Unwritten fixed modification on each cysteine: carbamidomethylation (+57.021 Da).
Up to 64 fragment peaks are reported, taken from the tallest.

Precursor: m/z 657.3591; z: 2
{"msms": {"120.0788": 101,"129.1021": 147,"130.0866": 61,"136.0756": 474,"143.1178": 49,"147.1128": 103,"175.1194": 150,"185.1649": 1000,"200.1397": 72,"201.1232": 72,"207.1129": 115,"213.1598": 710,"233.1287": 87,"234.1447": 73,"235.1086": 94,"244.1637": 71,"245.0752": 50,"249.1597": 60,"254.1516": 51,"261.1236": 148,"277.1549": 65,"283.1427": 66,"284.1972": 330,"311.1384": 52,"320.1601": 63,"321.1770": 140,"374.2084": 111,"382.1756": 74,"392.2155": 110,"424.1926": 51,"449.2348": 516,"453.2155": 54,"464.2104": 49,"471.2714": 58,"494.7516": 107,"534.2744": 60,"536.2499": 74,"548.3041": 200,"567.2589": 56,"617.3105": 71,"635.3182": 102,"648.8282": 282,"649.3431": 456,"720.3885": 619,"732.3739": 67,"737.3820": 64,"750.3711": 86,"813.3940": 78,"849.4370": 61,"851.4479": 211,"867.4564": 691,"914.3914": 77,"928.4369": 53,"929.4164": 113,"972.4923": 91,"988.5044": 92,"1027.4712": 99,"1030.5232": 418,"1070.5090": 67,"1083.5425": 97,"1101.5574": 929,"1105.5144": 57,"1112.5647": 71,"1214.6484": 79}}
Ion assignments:
a2 185.1649
y11 1101.5574
b2 213.1598
y9 867.4564
y8 720.3885
y5 449.2348
immonium Y 136.0756
y10 1030.5232
b3 284.1972
y6 548.3041
y1-H2O 129.1021
y3 321.1770
int. AY-CO 207.1129
y4 392.2155
y1 147.1128
immonium F 120.0788
y11-H2O 1083.5425
int. AY 235.1086
y12 1214.6484
int. AYF 382.1756
y2 234.1447
int. TV 201.1232
int. YF-CO 283.1427
int. FAT 320.1601
y1-NH3 130.0866
int. AYFA 453.2155
int. YF 311.1384
Sequence: VIAYFATVGASSK (99%)
Calculated mass: 1312.7027 Da; Explained intensity: 67%; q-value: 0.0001; Observed mass: 1312.704 Da

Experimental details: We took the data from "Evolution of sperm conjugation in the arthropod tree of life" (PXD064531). Conditions of this sample: organism: Cuerna striata; material: spermatostyles (pooled from several males); extract: SDS-PAGE gel slice, in-gel tryptic digest; fraction: gel slice 3. The digestion used trypsin. Instrument of acquisition: Orbitrap Fusion Lumos.